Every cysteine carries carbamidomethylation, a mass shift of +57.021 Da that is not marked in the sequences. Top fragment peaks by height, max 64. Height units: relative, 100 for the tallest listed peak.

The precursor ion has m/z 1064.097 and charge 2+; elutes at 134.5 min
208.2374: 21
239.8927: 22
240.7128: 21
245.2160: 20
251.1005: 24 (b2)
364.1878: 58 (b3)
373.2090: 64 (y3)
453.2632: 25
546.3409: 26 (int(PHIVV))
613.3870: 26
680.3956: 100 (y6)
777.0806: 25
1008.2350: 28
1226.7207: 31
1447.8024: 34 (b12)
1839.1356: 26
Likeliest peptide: SYLLVYYPHIVVPPLPEK
Estimated confidence: possible, 60%
Not ruled out: another sequence or form, possible, 40%
Observed mass: 2126.179 Da

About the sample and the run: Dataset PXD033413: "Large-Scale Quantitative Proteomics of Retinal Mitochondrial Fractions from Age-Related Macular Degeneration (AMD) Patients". organism=Homo sapiens. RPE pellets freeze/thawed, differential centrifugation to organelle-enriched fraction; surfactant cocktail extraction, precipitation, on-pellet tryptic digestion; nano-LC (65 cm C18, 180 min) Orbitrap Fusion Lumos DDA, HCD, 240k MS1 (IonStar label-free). Sample conditions: material: retinal pigment epithelium, organelle-enriched fraction; clinical group: no AMD (Minnesota Grading System stage 1). Cleavage enzyme: trypsin. Tandem mass spectra were obtained on Orbitrap Fusion Lumos.